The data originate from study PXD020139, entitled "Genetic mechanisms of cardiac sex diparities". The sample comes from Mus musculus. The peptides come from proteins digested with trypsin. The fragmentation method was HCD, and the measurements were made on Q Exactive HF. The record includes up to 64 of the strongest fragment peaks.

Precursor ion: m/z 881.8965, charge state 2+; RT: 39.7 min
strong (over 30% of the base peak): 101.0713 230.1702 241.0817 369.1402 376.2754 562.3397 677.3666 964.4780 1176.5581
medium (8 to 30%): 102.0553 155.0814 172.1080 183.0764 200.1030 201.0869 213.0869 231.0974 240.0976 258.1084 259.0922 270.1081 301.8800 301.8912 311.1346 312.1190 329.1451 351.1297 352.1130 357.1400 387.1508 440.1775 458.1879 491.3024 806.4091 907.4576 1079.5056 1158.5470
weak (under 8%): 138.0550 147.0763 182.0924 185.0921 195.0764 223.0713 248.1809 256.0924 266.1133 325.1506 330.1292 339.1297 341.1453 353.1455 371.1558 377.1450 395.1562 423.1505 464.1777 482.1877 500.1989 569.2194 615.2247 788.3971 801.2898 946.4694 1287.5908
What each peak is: 376.2754 (y1), 491.3024 (y2), 562.3397 (y3), 677.3666 (y4), 806.4091 (y5), 907.4576 (y6), 964.4780 (y7), 1079.5056 (y8), 1176.5581 (y9), 259.0922 (b2), 387.1508 (b3), 458.1879 (b4), 788.3971 (y5-H2O), 946.4694 (y7-H2O), 1158.5470 (y9-H2O), 1287.5908 (y10-H2O), 241.0817 (b2-H2O), 369.1402 (b3-H2O), 440.1775 (b4-H2O), 569.2194 (b5-H2O), 102.0553 (a1), 231.0974 (a2), 172.1080 (internal QA-CO), 183.0764 (internal AE-H2O), 185.0921 (internal PD-CO), 200.1030 (internal QA), 201.0869 (internal AE), 213.0869 (internal PD), 240.0976 (internal EQ-H2O), 258.1084 (internal EQ), 270.1081 (internal PDG), 311.1346 (internal EQA-H2O), 329.1451 (internal EQA), 371.1558 (internal PDGT), 500.1989 (internal PDGTE), 615.2247 (internal PDGTED), 101.0713 (immonium Q), 230.1702 (whole tag)
Candidates, best first:
  EEQAEPDGTEDADK(tmt), firm, 99%
Modifications: a TMT 6/10/11-plex tag on K14
Theoretical neutral mass: 1761.7744 Da
Explained intensity: 84%
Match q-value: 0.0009
Protein match: Myosin-6 (Myh6, Q02566)
Protein positions: 371-384
Precursor neutral mass: 1761.778 Da
Order not fixed by the main ion series: none